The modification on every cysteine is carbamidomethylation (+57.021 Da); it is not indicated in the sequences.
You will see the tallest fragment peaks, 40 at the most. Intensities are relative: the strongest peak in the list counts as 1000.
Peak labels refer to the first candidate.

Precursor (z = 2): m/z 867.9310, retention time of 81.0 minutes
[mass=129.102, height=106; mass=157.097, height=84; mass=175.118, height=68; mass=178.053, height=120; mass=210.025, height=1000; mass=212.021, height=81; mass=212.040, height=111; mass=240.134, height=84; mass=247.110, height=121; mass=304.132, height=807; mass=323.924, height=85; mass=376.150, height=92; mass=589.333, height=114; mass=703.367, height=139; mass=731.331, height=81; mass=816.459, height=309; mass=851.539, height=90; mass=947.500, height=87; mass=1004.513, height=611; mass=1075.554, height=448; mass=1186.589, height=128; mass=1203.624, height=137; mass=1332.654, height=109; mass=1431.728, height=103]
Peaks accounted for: 589.333 is y5+ | 703.367 is y6+ | 816.459 is y7+ | 947.500 is y8+ | 1004.513 is y9+ | 1075.554 is y10+ | 1203.624 is y11+ | 1332.654 is y12+ | 1431.728 is y13+ | 157.097 is b2+ | 304.132 is b3+ | 731.331 is b7+ | 1186.589 is y11-NH3+ | 240.134 is b3-CH4SO+ | 129.102 is a2+ | 247.110 is int VM[Oxidation] | 376.150 is int M[Oxidation]VE
Top candidate: GVM[Oxidation]VEQAGMLNNQLSK, probability 99%
Elemental formula: C71H123N21O25S2
Calculated mass: 1733.8440 Da
Precursor error: +2.0 ppm
Share of listed intensity explained: 70%
Backbone bonds with an ion: 10 of 15
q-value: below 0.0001
Protein: PvdL (pvdL, Q9I157)
Taxon: Pseudomonas aeruginosa
Order taken from the database: G1-V2, N12-K16

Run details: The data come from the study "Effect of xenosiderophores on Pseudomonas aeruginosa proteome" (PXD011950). The specimen is from Pseudomonas aeruginosa PAO1. Experimental condition: strain: PAO1; material: cell lysate; medium: iron-starvation medium. The peptides result from digestion with trypsin. The data come from Q Exactive.